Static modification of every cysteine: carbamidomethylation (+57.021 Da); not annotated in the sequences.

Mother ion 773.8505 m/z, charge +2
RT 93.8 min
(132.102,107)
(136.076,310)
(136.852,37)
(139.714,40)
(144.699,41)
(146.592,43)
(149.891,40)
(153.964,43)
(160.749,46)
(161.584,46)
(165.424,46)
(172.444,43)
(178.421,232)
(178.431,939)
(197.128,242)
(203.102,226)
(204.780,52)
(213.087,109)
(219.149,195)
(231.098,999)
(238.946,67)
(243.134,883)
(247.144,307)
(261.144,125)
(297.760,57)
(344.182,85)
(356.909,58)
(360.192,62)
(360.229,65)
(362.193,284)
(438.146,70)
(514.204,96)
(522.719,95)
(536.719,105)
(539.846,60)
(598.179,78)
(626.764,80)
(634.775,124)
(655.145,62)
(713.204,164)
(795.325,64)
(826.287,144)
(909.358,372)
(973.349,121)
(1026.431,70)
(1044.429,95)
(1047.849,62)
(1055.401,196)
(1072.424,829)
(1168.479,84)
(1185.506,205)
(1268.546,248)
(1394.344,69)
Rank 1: VFLDCCNYITEL
Probability correct: 99%
PTMs: only the fixed ones | Formula: C68H103N15O22S2 | Precursor error: +1.4 ppm | Explained intensity: 64% | Bond coverage: 8 of 11 | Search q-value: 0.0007 | Neutral mass: 1545.686 Da | Peptide ends: one end was not made by the enzyme | Order taken from the database: V1-F2, D4-C6
Labelled peaks: y1 132.102, immonium Y 136.076, internal TE-CO 203.102, internal TE-H2O 213.087, a2 219.149, internal TE 231.098, y2-H2O 243.134, b2 247.144, y2 261.144, y3-H2O 344.182, b3 360.229, y3 362.193, internal CNY 438.146, internal CCNY 598.179, b6 795.325, b7 909.358, a8 1044.429, b8-NH3 1055.401, b8 1072.424, b9-NH3 1168.479, b9 1185.506, b10-H2O 1268.546

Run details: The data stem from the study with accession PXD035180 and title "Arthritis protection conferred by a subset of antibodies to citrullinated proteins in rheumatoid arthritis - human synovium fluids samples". Species sampled: Homo sapiens. Recorded for this sample: material: synovial fluid, immunoprecipitated; clinical group: rheumatoid arthritis. Enzymatic digestion was performed using trypsin. For these measurements the instrument was Orbitrap Fusion Lumos and fragmentation was done by HCD.